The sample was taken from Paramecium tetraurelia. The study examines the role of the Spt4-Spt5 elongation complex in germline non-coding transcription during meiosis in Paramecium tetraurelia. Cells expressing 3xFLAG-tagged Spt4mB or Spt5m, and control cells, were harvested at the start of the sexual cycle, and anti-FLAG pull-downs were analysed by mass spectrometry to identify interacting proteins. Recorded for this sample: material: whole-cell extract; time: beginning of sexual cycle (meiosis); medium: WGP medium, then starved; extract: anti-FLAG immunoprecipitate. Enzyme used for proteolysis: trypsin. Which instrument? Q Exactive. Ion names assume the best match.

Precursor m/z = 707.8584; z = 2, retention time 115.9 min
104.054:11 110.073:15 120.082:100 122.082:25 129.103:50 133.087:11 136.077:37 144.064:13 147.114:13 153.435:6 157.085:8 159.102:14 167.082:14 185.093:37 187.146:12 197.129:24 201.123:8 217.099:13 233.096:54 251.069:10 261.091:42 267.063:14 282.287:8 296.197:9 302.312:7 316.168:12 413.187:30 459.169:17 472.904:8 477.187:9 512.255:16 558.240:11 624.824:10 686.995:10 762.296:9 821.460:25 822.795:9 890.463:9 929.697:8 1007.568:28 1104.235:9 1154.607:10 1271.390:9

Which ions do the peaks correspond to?
147.114 y(1) +K; 413.187 y(3) +YC; 512.255 y(4) +V; 821.460 y(7) +LPV; 1007.568 y(9) +SV; 261.091 b(2) +EM; 129.103 y(1)-H2O; 477.187 b(4)-H2O; 233.096 a(2); 197.129 internal-PV; 296.197 internal-PVV; 104.054 immonium M; 120.082 immonium F; 136.077 immonium Y

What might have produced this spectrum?
EMFSVLPVVYCK
P(correct): 0.99
Alternatives: none in contention

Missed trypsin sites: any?
Zero missed sites.

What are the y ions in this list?
y1, y3, y4, y7 and y9.

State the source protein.
Outer arm dynein beta heavy chain (Q94709), residues 4506 to 4517; the same sequence is also encoded elsewhere (other genes: 1).